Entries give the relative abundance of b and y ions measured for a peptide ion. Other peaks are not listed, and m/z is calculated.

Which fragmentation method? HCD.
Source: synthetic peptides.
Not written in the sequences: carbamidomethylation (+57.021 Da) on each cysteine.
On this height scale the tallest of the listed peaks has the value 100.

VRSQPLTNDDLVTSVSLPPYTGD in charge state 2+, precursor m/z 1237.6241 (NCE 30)
292.114	2	y3
455.177	1	y4
471.267	3	b4
552.230	8	y5
620.320	2	b11++
649.283	100	y6
669.854	1	b12++
681.404	1	b6
720.378	1	b13++
762.367	2	y7
782.452	1	b7
896.495	1	b8
1011.522	4	b9
1126.549	6	b10
1239.633	3	b11
1338.701	3	b12
1439.749	1	b13
1526.781	1	b14
1625.849	1	b15
1712.881	2	b16
1825.965	8	b17

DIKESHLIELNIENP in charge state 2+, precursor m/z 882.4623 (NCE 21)
116.071	5	y1
230.114	8	y2
359.156	6	y3
646.846	7	b11++
703.388	12	b12++
767.909	21	b13++
768.407	7	y13++
824.931	100	b14++
824.949	100	y14++
936.515	10	b8
1178.642	5	b10

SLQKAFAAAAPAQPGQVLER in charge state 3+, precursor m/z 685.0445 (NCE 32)
175.119	10	y1
201.123	9	b2
304.162	3	y2
329.182	3	b3
399.727	14	y7++
409.232	4	b8++
417.246	6	y3
444.751	4	b9++
480.269	2	b10++
516.314	6	y4
528.314	5	b5
547.801	13	y10++
583.320	2	y11++
644.373	3	y5
675.382	3	b6
701.394	9	y6
746.420	7	b7
798.447	100	y7
817.457	13	b8
888.494	14	b9
926.505	11	y8
959.531	20	b10
997.543	9	y9
1094.595	27	y10
1127.621	5	b12

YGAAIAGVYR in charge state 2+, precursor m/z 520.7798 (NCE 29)
175.119	8	y1
221.092	44	b2
292.129	47	b3
338.182	4	y2
339.700	2	y6++
363.166	30	b4
437.251	3	y3
476.250	5	b5
494.272	45	y4
547.287	2	b6
565.309	100	y5
678.393	50	y6
749.430	35	y7
820.468	17	y8
877.489	26	y9

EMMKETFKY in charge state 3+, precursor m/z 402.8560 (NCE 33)
182.081	95	y1
261.090	4	b2
279.650	3	y4++
310.176	100	y2
408.219	29	y6++
457.245	42	y3
473.739	16	y7++
539.259	2	y8++
558.292	22	y4
687.335	30	y5
815.430	21	y6
946.470	3	y7

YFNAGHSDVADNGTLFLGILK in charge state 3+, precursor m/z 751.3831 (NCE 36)
147.113	67	y1
187.144	25	y3++
260.197	71	y2
311.139	55	b2
373.281	9	y3
425.182	10	b3
430.302	84	y4
496.217	11	b9++
496.219	11	b4
543.386	68	y5
690.455	100	y6
803.539	74	y7
892.358	51	b8
961.608	31	y9
991.427	30	b9
1062.464	27	b10
1177.491	12	b11

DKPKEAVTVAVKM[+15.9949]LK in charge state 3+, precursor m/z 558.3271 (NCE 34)
147.113	100	y1
244.129	23	b2
260.197	22	y2
268.167	2	y4++
317.701	5	y5++
353.220	21	y6++
384.716	3	b7++
402.754	7	y7++
407.232	13	y3
435.240	6	b8++
453.278	8	y8++
469.277	3	b4
535.327	17	y4
538.331	2	y10++
602.852	6	y11++
634.396	14	y5
666.900	8	y12++
669.357	6	b6
705.433	31	y6
715.426	34	y13++
768.425	8	b7
804.501	8	y7
869.473	8	b8
905.549	10	y8
968.541	3	b9

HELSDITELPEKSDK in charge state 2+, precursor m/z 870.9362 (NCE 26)
147.113	3	y1
262.140	3	y2
267.109	100	b2
349.172	23	y3
380.193	29	b3
467.225	10	b4
477.267	17	y4
582.252	35	b5
695.336	26	b6
703.362	88	y6
737.885	7	y13++
740.370	8	b13++
796.384	10	b7
797.883	62	b14++
802.407	25	y14++
816.446	26	y7
925.426	32	b8
945.489	13	y8
1038.510	64	b9
1046.536	36	y9
1159.620	24	y10
1264.606	6	b11
1274.647	8	y11
1361.679	22	y12
1392.701	3	b12
1474.764	45	y13
1603.806	7	y14

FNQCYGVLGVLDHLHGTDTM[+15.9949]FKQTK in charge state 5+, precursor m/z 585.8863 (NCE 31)
147.113	11	y1
248.160	6	y2
262.119	5	b2
376.219	5	y3
390.177	8	b3
399.713	2	y6++
450.236	16	y7++
504.314	4	y4
520.593	6	y13+++
550.208	14	b4
558.274	3	y9++
558.935	9	y14+++
596.630	39	y15+++
604.295	3	b16+++
629.652	18	y16+++
648.660	100	y17+++
651.382	5	y5
655.314	11	y11++
686.354	28	y18+++
711.856	7	y12++
713.271	3	b5
738.384	4	y20+++
770.293	24	b6
780.385	9	y13++
837.899	9	y14++
869.361	16	b7
894.441	13	y15++
899.466	4	y7
972.486	11	y17++
1172.562	4	y10

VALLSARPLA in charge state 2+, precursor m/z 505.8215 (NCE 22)
171.113	27	b2
203.139	1	y2
284.197	47	b3
300.192	10	y3
356.229	1	b7++
364.227	2	y7++
397.281	19	b4
404.756	1	b8++
420.769	26	y8++
456.287	9	y9++
456.293	9	y4
461.298	5	b9++
484.313	5	b5
527.330	20	y5
555.350	1	b6
614.362	100	y6
711.451	11	b7
727.446	55	y7
808.504	1	b8
840.530	34	y8
911.567	9	y9
921.588	1	b9

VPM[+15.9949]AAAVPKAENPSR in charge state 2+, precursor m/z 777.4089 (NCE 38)
175.119	6	y1
197.128	6	b2
359.204	3	y3
415.201	3	b4
449.741	7	y8++
473.247	9	y4
486.238	3	b5
557.275	9	b6
673.326	3	y6
727.875	3	y14++
801.421	2	y7
898.474	100	y8
997.543	14	y9
1068.580	20	y10
1139.617	14	y11
1210.654	13	y12

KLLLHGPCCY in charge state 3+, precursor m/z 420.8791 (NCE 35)
182.081	100	y1
242.186	9	b2
303.210	6	b5++
331.721	21	b6++
342.112	13	y2
355.270	6	b3
380.247	20	b7++
460.263	38	b8++
468.354	7	b4
540.278	4	b9++
605.413	17	b5
662.435	12	b6
919.518	3	b8

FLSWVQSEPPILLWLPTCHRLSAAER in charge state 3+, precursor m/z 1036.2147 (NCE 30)
175.119	15	y1
261.160	16	b2
348.192	19	b3
375.199	1	y3
534.271	5	b4
633.340	5	b5
646.352	2	y6
649.325	13	y11++
705.867	4	y12++
761.398	1	b6
798.907	6	y13++
855.449	5	y14++
911.991	2	y15++
977.473	2	b8
1017.059	7	y17++
1065.586	100	y18++
1130.107	12	y19++
1173.623	25	y20++
1237.652	29	y21++
1287.187	14	y22++
1287.688	52	b21++
1297.643	2	y11